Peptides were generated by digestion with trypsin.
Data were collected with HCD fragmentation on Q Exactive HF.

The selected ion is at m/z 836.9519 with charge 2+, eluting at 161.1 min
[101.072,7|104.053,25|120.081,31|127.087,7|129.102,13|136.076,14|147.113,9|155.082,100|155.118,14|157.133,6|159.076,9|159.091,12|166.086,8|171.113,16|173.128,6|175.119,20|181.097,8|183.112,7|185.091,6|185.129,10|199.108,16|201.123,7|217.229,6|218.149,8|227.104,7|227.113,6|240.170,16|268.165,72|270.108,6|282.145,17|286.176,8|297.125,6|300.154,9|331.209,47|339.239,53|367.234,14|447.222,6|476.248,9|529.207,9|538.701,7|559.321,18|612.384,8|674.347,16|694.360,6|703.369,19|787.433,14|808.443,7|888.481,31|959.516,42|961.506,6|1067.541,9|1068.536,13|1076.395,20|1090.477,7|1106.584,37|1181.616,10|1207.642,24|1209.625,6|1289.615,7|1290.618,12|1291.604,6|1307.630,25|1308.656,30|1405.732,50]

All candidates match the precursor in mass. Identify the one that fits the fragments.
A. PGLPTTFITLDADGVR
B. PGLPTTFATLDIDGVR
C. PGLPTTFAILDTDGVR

B, sequence PGLPTTFATLDIDGVR.

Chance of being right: 0.99
Fragment annotation:
mz,ion
120.081,imm F
127.087,a2+
155.082,b2+
171.113,int(GL)
175.119,y1+
181.097,int(PT-H2O)
199.108,int(PT)
240.170,a3+
268.165,b3+
282.145,int(PTT-H2O)
286.176,int(ATL)
300.154,int(PTT)
331.209,y3+
447.222,int(PTTF)
559.321,y5+
674.347,y6+
694.360,y13-H2O++
703.369,y13++
787.433,y7+
888.481,y8+
959.516,y9+
1106.584,y10+
1207.642,y11+
1405.732,y13+